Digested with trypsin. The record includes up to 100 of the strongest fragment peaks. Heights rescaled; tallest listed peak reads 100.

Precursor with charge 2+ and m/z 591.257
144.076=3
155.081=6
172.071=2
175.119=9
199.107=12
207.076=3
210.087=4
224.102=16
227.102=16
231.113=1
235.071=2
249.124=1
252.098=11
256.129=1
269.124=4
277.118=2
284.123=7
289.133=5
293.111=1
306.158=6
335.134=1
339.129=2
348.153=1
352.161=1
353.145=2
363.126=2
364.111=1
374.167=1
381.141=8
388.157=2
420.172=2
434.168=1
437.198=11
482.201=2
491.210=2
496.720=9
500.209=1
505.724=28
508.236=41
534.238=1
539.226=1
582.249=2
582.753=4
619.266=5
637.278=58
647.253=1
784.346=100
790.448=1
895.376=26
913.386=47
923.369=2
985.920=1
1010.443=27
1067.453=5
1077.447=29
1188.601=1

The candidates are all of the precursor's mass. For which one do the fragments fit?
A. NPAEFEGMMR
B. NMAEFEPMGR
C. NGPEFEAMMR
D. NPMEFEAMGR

NGPEFEAMMR, candidate C. Compare the matched b and y ions: 5 for A, 3 for B, 13 for C and 4 for D.

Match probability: 99%
Labelled peaks: 175.119: y1 +R | 306.158: y2 +M | 437.198: y3 +M | 508.236: y4 +A | 637.278: y5 +E | 784.346: y6 +F | 913.386: y7 +E | 1010.443: y8 +P | 505.724: y8^2+ | 1067.453: y9 +G | 534.238: y9^2+ | 172.071: b2 +NG | 269.124: b3 +P | 289.133: y2-NH3 | 420.172: y3-NH3 | 491.210: y4-NH3 | 619.266: y5-H2O | 895.376: y7-H2O | 496.720: y8-H2O^2+ | 252.098: b3-NH3 | 381.141: b4-NH3 | 144.076: a2 | 582.249: precursor-H2O^2+ | 155.081: GP internal | 199.107: PE-CO internal | 227.102: PE internal | 249.124: EF-CO internal | 277.118: EF internal | 284.123: GPE internal | 348.153: FEA internal | 374.167: PEF internal